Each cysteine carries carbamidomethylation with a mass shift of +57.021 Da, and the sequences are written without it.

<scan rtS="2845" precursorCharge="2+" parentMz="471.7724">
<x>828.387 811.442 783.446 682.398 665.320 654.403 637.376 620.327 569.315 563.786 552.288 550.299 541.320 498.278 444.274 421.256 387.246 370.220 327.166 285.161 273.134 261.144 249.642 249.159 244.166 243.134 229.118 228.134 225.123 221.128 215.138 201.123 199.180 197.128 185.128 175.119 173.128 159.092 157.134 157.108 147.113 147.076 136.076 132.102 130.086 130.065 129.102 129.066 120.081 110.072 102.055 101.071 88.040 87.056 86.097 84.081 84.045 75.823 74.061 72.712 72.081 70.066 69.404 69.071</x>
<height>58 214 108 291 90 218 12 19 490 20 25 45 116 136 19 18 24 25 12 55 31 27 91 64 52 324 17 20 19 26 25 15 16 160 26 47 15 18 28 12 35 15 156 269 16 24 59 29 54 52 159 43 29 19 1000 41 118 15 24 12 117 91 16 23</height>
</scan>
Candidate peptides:
* RNVQALEI, probability 95%
Modified residues: none; Elemental formula: C40H71N13O13; Calculated monoisotopic mass: 941.5294 Da; Precursor mass error: +0.9 ppm; Explained intensity: 72%; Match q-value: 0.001; Protein match: Keratin, type I cytoskeletal 10 (KRT10, P13645); Position in protein: 370-377; Protein's organism: Homo sapiens; Neutral mass: 941.530 Da; Cleavage: one end was not made by the enzyme
Interpreted peaks:
86.097 immonium L/I
569.315 b5
243.134 y2-H2O
682.398 b6
132.102 y1
654.403 a6
811.442 b7
102.055 immonium E
498.278 b4
84.045 immonium E-H2O
72.081 immonium V
541.320 a5
783.446 a7
249.642 b4^2
285.161 b5^2
101.071 immonium Q
157.134 internal AL-CO
261.144 y2
185.128 internal AL
552.288 b5-NH3
370.220 b3
228.134 internal VQ
87.056 immonium N

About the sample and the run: Source organism: Homo sapiens. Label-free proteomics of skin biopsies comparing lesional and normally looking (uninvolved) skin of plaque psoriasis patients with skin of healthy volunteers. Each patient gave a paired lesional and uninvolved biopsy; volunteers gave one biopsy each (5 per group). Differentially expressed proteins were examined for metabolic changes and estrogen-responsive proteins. The sample: material: healthy skin; clinical group: healthy volunteer. Digestion enzyme: trypsin. The measurements used Q Exactive as the mass spectrometer and HCD for fragmentation.